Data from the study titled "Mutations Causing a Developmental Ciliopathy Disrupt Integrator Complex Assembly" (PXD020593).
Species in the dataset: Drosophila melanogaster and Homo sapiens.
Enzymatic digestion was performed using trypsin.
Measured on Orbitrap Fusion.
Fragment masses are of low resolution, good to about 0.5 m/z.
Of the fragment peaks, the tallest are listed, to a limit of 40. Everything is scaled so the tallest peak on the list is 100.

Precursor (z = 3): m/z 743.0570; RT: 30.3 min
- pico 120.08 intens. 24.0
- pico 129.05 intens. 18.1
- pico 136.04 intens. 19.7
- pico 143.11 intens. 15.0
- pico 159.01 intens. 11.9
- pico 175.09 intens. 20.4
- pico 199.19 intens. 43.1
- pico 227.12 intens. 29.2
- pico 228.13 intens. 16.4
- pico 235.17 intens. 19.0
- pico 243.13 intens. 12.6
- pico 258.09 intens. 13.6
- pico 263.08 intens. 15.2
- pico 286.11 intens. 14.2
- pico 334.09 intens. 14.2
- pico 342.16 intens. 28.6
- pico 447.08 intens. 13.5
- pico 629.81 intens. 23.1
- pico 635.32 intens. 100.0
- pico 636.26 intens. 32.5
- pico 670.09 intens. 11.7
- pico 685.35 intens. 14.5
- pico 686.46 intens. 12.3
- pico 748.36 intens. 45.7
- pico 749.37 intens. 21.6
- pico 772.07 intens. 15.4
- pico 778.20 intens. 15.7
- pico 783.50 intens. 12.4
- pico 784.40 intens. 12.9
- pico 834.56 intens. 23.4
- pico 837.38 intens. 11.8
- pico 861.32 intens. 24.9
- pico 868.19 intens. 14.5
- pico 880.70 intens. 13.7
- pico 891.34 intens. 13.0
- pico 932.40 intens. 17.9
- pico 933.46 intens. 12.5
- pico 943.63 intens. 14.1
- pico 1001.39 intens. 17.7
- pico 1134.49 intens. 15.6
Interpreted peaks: y1 175.09 | y5 635.32 | y8 932.40 | y10 1134.49 | y14(2+) 784.40 | y15(2+) 834.56 | y17(2+) 943.63 | y18(2+) 1001.39 | b2 227.12 | b3 342.16 | a2 199.19 | y6 or b7 748.36 | immonium F 120.08 | y5 isotope 636.26
Call: ILDFATSGQC(+57.02)SDAILPHLIR
How sure: high
PTMs: carbamidomethylation on C10
Chemical formula: C98H159N27O30S
Theoretical neutral mass: 2226.1467 Da
Mass error: +1.1 ppm
Explained intensity: 51%
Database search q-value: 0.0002
Source protein: Fanconi anemia group D2 protein homolog (Fancd2, Q8MYL1)
Position in protein: 312-331
Taxon: Drosophila melanogaster
Observed mass: 2226.149 Da
Residues whose order the peaks leave open: F4-A5, S7-C10, S11-D12, A13-L15, P16-I19